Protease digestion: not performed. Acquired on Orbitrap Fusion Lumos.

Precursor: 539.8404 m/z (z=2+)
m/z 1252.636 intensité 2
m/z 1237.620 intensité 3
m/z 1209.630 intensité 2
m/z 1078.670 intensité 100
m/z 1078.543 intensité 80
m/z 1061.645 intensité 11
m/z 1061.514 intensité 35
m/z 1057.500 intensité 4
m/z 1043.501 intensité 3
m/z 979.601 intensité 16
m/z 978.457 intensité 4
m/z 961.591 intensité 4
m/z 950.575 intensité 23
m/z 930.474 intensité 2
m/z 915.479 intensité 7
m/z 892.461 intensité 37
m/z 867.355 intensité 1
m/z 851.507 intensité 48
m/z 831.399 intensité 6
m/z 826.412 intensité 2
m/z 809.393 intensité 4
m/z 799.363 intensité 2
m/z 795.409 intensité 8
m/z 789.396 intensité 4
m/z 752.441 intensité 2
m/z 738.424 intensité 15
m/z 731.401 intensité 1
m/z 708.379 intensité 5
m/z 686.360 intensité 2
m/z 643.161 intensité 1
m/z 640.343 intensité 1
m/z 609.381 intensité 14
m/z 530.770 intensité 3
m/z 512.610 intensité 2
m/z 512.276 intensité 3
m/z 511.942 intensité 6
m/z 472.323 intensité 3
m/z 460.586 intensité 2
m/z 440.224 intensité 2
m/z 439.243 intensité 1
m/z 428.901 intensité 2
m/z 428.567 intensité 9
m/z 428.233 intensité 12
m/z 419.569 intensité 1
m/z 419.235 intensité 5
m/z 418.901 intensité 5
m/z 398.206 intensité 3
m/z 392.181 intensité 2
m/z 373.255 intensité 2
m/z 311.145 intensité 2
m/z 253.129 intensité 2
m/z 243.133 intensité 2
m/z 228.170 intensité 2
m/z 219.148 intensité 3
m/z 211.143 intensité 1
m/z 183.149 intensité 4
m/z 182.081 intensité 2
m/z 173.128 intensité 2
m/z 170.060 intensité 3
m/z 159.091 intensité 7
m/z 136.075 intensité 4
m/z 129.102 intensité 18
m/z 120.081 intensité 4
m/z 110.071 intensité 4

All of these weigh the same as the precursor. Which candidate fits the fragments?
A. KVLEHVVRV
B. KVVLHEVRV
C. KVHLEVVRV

A, sequence KVLEHVVRV.

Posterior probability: 0.99
Peak labels:
* 373.255 = y(3)
* 472.323 = y(4)
* 609.381 = y(5)
* 738.424 = y(6)
* 851.507 = y(7)
* 950.575 = y(8)
* 228.170 = b(2)
* 961.591 = b(8)
* 211.143 = b(2)-NH3
* 1078.670 = precursor
* 110.071 = H immonium